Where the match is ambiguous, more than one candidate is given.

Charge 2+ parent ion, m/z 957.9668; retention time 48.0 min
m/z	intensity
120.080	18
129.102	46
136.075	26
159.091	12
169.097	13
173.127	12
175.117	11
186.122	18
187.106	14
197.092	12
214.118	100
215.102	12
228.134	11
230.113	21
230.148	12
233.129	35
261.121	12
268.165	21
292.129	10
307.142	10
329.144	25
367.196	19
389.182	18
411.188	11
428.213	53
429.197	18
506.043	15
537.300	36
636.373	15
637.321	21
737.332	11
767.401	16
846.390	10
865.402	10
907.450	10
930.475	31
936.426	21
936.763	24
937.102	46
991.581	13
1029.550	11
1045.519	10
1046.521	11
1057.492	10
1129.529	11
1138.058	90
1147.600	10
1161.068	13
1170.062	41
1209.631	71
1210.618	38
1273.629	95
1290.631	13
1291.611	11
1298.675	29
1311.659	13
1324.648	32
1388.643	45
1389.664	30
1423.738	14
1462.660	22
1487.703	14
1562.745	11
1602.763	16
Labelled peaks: y1-H2O (129.102), imm(Y) (136.075), a2 (186.122), b2-NH3 (197.092), b2 (214.118), int GIG (228.134), int NVD (329.144), y3 (367.196), b4-NH3 (411.188), b4 (428.213), int VDVD (429.197), y5 (537.300), y6 (636.373), y11(2+) (637.321), int PM[Oxidation]VYMV (737.332), y7 (767.401), y8 (930.475), y9 (1029.550), y11-CH4SO (1209.631), y11 (1273.629), y12 (1388.643), y13 (1487.703), y14 (1602.763)
Best candidate: VNVDVDPM[Oxidation]VYMVGIGYK, 0.99
Modified residues: oxidation on M8
Chemical formula: C86H135N19O26S2
Error: -4.0 ppm
Intensity explained: 48%
Backbone bonds with an ion: 11 of 16
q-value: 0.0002
Observed mass: 1913.919 Da

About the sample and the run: The protease used was trypsin. Tandem mass spectra were obtained on LTQ Orbitrap Elite by means of HCD fragmentation.